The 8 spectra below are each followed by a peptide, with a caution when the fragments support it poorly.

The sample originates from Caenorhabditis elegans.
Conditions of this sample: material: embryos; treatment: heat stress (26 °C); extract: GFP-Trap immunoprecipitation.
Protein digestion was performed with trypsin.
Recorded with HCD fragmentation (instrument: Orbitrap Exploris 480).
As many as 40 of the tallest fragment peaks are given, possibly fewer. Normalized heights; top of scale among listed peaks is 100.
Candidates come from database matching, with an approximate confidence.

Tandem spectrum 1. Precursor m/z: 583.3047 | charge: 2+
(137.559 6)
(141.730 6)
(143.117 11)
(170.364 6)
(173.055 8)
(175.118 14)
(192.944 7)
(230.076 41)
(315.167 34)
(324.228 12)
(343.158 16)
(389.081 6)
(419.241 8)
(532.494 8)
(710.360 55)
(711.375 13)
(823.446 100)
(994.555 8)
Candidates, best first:
#1 N[+0.9840]GGILQYMIR (almost certain)
Modifications: deamidation on N1
Calculated monoisotopic mass: 1164.5961 Da
Source protein: Cytoplasmic aconitate hydratase (aco-1, Q23500)
Protein positions: 874-883
Explained peaks:
  175.118 y1+
  419.241 y3+
  710.360 y5+
  823.446 y6+
  173.055 b2+
  230.076 b3+
  343.158 b4+
  315.167 a4+

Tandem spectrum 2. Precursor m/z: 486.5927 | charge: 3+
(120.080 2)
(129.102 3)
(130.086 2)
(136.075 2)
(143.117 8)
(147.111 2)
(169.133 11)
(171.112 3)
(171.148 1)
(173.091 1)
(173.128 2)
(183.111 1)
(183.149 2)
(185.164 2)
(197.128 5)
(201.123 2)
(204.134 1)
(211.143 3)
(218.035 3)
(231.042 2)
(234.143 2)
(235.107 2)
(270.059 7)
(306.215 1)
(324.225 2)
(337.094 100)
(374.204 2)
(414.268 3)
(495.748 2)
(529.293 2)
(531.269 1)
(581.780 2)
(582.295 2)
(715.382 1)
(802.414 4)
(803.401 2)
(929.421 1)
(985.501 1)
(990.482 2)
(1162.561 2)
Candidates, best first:
#1 PVVTADYDHIISK (highly likely)
Modifications: none
Calculated monoisotopic mass: 1456.7562 Da
Source protein: glutamate--tRNA ligase (ears-1, Q23315)
Protein positions: 619-631
Explained peaks:
  147.111 y1+
  234.143 y2+
  990.482 y8+
  495.748 y8++
  531.269 y9++
  1162.561 y10+
  581.780 y10++
  197.128 b2+
  129.102 y1-H2O+
  130.086 y1-NH3+
  169.133 a2+
  136.075 imm(Y)

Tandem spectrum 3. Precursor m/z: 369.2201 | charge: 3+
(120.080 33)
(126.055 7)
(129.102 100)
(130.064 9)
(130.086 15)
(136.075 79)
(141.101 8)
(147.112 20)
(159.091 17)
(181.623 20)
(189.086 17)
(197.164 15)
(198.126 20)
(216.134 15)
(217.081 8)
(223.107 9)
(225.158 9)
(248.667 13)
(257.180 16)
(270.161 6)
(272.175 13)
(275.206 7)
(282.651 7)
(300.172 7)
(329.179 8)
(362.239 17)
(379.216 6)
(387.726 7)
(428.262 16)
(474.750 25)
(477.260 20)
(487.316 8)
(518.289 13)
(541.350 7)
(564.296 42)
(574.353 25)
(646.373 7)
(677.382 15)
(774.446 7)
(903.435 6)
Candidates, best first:
#1 KIWLSDSKK picked at isotope +1 (almost certain)
Modifications: none
Calculated monoisotopic mass: 1103.6339 Da
Source protein: Ectopic P granules protein 2 (epg-2, Q95XR4)
Protein positions: 112-120
Explained peaks:
  147.112 y1+
  275.206 y2+
  362.239 y3+
  181.623 y3++
  477.260 y4+
  564.296 y5+
  282.651 y5++
  677.382 y6+
  428.262 b3+
  541.350 b4+
  129.102 y1-H2O+
  130.086 y1-NH3+
  225.158 b2-NH3+
  159.091 imm(W)

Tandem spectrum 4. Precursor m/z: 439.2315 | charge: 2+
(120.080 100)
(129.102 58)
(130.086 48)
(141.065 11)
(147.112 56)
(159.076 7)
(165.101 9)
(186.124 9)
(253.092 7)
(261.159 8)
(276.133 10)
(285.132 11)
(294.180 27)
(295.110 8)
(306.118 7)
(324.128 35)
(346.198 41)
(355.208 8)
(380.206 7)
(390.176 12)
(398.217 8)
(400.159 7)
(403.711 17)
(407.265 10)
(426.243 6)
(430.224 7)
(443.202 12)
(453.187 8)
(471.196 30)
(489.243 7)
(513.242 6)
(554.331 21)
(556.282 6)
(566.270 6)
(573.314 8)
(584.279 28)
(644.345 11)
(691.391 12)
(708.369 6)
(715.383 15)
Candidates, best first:
#1 ADHFLFK (almost certain)
Modifications: none
Calculated monoisotopic mass: 876.4494 Da
Explained peaks:
  147.112 y1+
  294.180 y2+
  407.265 y3+
  554.331 y4+
  691.391 y5+
  346.198 y5++
  403.711 y6++
  324.128 b3+
  471.196 b4+
  584.279 b5+
  129.102 y1-H2O+
  130.086 y1-NH3+
  306.118 b3-H2O+
  453.187 b4-H2O+
  566.270 b5-H2O+
  159.076 a2+
  443.202 a4+
  556.282 a5+
  430.224 precursor-H2O++
  253.092 internal DH
  261.159 internal FL
  285.132 internal HF
  398.217 internal HFL
  400.159 internal DHF
  513.242 internal DHFL
  120.080 imm(F)

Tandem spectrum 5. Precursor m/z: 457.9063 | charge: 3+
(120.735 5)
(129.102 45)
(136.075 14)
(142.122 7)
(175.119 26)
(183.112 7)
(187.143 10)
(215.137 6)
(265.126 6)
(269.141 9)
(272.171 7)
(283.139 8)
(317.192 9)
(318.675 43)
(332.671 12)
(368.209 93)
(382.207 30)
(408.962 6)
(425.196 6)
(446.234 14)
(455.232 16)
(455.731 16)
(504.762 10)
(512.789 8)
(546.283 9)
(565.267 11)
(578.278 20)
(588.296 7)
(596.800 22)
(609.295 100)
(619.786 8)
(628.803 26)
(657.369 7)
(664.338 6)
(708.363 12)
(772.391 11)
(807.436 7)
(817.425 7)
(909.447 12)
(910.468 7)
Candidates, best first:
#1 LTM[+15.9949]VHDEAGKPR picked at isotope +2 (highly likely)
Modifications: oxidation on M3
Calculated monoisotopic mass: 1368.6820 Da
Source protein: U1 small nuclear ribonucleoprotein 70 kDa (rnp-7, Q09584)
Protein positions: 133-144
Explained peaks:
  175.119 y1+
  272.171 y2+
  657.369 y6+
  772.391 y7+
  909.447 y8+
  455.232 y8++
  504.762 y9++
  578.278 y10++
  628.803 y11++
  215.137 b2+
  546.283 y10-CH4SO++
  596.800 y11-CH4SO++
  187.143 a2+
  455.731 y8++ isotope

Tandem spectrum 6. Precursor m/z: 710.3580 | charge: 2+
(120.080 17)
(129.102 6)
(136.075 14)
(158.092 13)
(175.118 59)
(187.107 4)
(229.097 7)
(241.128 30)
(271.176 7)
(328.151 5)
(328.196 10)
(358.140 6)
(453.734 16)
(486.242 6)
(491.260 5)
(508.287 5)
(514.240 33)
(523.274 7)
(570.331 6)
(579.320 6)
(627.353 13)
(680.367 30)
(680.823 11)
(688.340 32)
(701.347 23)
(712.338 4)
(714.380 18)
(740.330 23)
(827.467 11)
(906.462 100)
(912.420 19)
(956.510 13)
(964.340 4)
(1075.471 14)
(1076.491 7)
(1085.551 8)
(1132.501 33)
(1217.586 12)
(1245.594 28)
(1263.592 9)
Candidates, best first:
#1 C[+39.9949]ITRPETAYGLR (more likely than not)
Explained peaks:
  175.118 y1+
  508.287 y4+
  579.320 y5+
  680.367 y6+
  906.462 y8+
  453.734 y8++
  358.140 b3+
  514.240 b4+
  740.330 b6+
  912.420 b8+
  1075.471 b9+
  1132.501 b10+
  1245.594 b11+
  158.092 y1-NH3+
  271.176 y2-NH3+
  328.196 y3-NH3+
  491.260 y4-NH3+
  523.274 y9-NH3++
  229.097 a2+
  486.242 a4+
  712.338 a6+
  1217.586 a11+
  701.347 precursor-H2O++
  328.151 internal PET
  136.075 imm(Y)

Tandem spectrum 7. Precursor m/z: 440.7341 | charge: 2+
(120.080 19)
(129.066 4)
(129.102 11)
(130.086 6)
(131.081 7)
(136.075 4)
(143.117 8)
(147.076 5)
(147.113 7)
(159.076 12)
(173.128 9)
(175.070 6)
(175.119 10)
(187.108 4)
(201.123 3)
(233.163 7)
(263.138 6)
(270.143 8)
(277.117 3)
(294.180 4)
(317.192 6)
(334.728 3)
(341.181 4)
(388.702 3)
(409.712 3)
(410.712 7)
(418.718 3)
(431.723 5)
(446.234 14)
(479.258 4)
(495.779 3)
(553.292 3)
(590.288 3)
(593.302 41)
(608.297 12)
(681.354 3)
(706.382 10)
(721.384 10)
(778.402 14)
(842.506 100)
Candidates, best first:
#1 TGLENAFK picked at isotope +1 (almost certain)
Modifications: none
Calculated monoisotopic mass: 878.4498 Da
Source protein: Gastrulation defective protein 1 (gad-1, O16519)
Protein positions: 365-372
Explained peaks:
  147.113 y1+
  294.180 y2+
  479.258 y4+
  608.297 y5+
  721.384 y6+
  778.402 y7+
  159.076 b2+
  129.102 y1-H2O+
  130.086 y1-NH3+
  590.288 y5-H2O+
  131.081 a2+
  431.723 precursor-NH3++
  120.080 imm(F)

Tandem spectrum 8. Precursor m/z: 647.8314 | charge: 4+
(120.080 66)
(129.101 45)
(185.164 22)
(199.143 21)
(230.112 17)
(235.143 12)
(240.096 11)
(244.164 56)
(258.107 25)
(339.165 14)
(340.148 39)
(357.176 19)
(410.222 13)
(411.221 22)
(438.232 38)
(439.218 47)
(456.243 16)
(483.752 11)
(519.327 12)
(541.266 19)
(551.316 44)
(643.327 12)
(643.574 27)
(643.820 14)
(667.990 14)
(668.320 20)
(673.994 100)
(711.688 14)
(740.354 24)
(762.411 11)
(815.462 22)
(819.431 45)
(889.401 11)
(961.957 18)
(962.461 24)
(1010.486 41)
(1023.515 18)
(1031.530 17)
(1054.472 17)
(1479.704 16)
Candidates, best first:
#1 QEVVIPSNNKPEETGFGDQFKPK (almost certain)
Modifications: none
Calculated monoisotopic mass: 2587.2918 Da
Source protein: Nuclear Pore complex Protein (npp-9, Q86G90)
Protein positions: 438-460
Explained peaks:
  244.164 y2+
  519.327 y4+
  762.411 y6+
  819.431 y7+
  410.222 y7++
  483.752 y8++
  1023.515 y9+
  1479.704 y13+
  740.354 y13++
  961.957 y17++
  1010.486 y18++
  673.994 y18+++
  711.688 y19+++
  258.107 b2+
  357.176 b3+
  456.243 b4+
  129.101 y1-H2O+
  240.096 b2-H2O+
  339.165 b3-H2O+
  340.148 b3-NH3+
  438.232 b4-H2O+
  439.218 b4-NH3+
  551.316 b5-H2O+
  962.461 b18-H2O++
  230.112 a2+
  643.327 precursor-H2O++++
  643.574 precursor-NH3++++
  199.143 internal VV
  120.080 imm(F)
  643.820 precursor-NH3++++ isotope